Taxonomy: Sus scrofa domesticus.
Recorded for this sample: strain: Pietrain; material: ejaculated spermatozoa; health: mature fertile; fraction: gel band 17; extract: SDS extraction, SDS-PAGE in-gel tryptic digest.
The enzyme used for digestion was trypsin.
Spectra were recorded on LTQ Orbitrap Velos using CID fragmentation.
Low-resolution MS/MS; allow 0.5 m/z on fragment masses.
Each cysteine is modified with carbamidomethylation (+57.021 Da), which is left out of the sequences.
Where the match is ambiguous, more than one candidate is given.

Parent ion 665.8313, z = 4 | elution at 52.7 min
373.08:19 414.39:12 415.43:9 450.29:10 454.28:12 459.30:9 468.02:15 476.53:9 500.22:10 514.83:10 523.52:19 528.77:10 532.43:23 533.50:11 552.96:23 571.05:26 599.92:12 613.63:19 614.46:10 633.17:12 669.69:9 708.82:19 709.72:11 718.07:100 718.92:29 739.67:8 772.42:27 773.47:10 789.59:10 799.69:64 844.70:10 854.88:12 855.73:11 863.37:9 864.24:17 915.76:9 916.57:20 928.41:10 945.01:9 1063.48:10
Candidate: ARGDGPW[+31.9898]YQYPTIDKALIDHSPK, very low, 35%
Precursor neutral mass: 2659.296 Da
Marked peaks: 718.07 [y(13)++], 799.69 [y(14)++], 772.42 [b(7)], 532.43 [b(9)++], 450.29 [y(4)-H2O], 1063.48 [b(9)], 773.47 [b(7) M+1], 669.69 [y(12)++], 945.01 [y(16)++], 863.37 [y(15)++ or y(8)-NH3]